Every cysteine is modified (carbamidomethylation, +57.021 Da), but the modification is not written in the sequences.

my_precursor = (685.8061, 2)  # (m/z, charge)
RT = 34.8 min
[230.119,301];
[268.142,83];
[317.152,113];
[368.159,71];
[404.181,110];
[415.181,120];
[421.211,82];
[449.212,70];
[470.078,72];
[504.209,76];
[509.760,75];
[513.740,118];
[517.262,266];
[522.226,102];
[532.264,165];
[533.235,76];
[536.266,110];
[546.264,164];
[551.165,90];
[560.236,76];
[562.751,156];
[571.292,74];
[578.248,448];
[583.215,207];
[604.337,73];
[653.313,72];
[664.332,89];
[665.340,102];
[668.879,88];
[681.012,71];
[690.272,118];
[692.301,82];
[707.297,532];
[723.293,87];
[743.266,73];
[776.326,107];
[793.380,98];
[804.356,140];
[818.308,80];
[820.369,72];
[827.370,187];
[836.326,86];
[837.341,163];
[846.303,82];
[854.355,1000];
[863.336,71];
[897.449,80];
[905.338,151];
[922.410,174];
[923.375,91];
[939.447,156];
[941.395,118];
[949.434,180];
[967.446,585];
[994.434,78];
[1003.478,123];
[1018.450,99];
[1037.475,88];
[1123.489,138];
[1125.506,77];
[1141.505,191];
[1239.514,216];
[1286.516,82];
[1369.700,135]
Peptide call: YGDLEEFISSPN (0.99)
Molecular formula: C61H87N13O23
Precursor error: -4.5 ppm
Intensity explained: 46%
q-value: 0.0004
Peptide ends: one end was not made by the enzyme
Order not shown by the fragments: Y1-L4, P11-N12
Peaks accounted for:
404.181 → y(4)
517.262 → y(5) +I
664.332 → y(6) +F
793.380 → y(7) +E
922.410 → y(8) +E
449.212 → b(4)
578.248 → b(5) +E
707.297 → b(6) +E
854.355 → b(7) +F
967.446 → b(8) +I
1141.505 → b(10) +SS
560.236 → b(5)-H2O
949.434 → b(8)-H2O
1123.489 → b(10)-H2O
421.211 → a(4)
939.447 → a(8)
415.181 → GDLE internal

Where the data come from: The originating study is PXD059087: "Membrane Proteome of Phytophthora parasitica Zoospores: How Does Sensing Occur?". Taxonomy: Phytophthora nicotianae. Sample conditions: material: zoospore cell body membrane fraction; time: zoospore stage; medium: V8 liquid medium, then 2% water agar for 7 days, zoospores released in water; extract: membrane-enriched (Mem-PER), SDS-PAGE gel band in-gel tryptic digest. The digest was prepared with trypsin. Data acquired on timsTOF Pro.